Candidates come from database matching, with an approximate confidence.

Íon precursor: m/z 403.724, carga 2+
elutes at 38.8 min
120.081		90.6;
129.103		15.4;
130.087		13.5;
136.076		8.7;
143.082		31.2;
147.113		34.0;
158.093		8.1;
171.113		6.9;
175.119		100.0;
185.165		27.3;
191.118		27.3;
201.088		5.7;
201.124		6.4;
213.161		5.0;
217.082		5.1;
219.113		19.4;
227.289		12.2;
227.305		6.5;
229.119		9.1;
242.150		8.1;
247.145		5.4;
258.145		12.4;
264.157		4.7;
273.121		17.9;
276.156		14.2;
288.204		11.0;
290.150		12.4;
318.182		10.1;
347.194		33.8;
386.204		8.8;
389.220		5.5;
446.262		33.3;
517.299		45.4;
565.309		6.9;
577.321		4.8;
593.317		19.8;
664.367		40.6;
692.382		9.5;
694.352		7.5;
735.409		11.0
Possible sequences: {"AAFAVAEK": "secure"}
Modified residues: none; Chemical formula: C37H59N9O11; Calculated monoisotopic mass: 805.4334 Da; Explained intensity: 62%; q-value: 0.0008; Order not shown by the fragments: none
Ions assigned:
120.081  F immonium
129.103  y_1-18
130.087  y_1-17
143.082  b_2
147.113  y_1
171.113  internal AV
191.118  internal AF-28
201.088  internal AE
219.113  internal AF
242.150  internal AVA
258.145  y_2-18
276.156  y_2
290.150  b_3
318.182  internal FAV
347.194  y_3
389.220  internal AFAV
446.262  y_4
517.299  y_5
664.367  y_6
735.409  y_7

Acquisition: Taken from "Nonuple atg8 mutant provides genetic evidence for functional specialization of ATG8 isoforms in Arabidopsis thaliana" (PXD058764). The sample analysed here came from Arabidopsis thaliana. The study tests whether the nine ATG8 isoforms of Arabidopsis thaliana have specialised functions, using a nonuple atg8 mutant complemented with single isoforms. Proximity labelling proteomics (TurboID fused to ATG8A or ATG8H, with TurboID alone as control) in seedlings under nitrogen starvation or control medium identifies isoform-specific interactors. Sample details: strain: Col-0; material: seedlings, 7-day-old; extract: streptavidin pull-down of biotinylated proteins, on-bead trypsin digest. Digested with trypsin. MS2 spectra: HCD, acquired on Orbitrap Exploris 480.